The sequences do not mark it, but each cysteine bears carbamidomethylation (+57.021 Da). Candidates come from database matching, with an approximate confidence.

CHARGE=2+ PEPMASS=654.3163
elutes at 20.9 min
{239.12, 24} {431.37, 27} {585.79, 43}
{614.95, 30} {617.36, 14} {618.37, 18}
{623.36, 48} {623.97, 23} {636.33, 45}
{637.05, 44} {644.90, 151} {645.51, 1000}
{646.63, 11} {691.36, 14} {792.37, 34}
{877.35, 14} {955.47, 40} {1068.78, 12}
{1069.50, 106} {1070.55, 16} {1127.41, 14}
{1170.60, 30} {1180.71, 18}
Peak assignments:
| m/z | ion |
|---|---|
| 239.12 | b2 |
| 431.37 | y3 |
| 585.79 | y9(2+) |
| 617.36 | b5 |
| 645.51 | precursor-18(2+) |
| 691.36 | y5 |
| 792.37 | y6 |
| 877.35 | b7 |
| 955.47 | y7 |
| 1069.50 | y8 |
| 1070.55 | y8 M+1 |
| 1127.41 | b9 |
| 1170.60 | y9 |
Candidate: HTNYTMEHIR[+6.0201] (50%) or HTNYTMEHLR[+6.0201] (50%)

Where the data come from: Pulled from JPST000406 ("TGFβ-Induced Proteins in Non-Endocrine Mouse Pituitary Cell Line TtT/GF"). Species sampled: Mus musculus. Experimental condition: strain: TtT/GF; material: cultured cells; silac mix: vehicle (light) and SB431542 TGFβ receptor I inhibitor (heavy); fraction: fraction 15. For digestion, trypsin was used. Mass spectrometer used: LTQ Orbitrap. Expect fragment mass errors of up to 0.5 m/z.